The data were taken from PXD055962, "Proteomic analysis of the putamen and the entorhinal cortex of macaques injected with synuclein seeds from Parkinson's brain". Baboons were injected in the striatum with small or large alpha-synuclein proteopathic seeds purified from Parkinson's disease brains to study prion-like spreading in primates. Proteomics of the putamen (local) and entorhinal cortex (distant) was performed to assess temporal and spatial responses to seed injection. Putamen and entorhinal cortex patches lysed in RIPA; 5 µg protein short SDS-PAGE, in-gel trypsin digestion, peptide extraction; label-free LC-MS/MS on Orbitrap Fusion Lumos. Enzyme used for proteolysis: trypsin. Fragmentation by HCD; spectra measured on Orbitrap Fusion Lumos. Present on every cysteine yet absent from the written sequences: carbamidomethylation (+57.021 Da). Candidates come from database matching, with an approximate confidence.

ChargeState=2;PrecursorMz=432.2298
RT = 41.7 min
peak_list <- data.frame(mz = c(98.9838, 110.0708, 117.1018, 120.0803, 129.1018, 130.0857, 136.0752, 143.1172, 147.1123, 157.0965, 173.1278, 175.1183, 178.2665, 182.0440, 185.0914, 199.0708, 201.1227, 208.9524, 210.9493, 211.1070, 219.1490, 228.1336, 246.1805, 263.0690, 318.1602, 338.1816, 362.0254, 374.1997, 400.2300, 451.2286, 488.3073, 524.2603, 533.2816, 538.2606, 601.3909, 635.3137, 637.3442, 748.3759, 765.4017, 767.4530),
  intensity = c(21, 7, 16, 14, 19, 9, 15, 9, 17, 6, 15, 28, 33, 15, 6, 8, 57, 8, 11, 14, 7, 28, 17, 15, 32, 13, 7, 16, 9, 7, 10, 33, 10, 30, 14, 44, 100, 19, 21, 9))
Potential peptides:
#1 DM[Oxidation]LLEVK, probability 90%
PTMs: oxidation on M2 | Formula: C37H66N8O13S | Theoretical neutral mass: 862.4470 Da | Explained intensity: 15% | Backbone bonds with an ion: 4 of 6
Fragment annotation: 129.10 [y1-H2O]; 130.09 [y1-NH3]; 147.11 [y1]; 199.07 [b2-CH4SO]; 246.18 [y2]; 263.07 [b2]; 400.23 [precursor-CH4SO²⁺]; 488.31 [y4]; 601.39 [y5]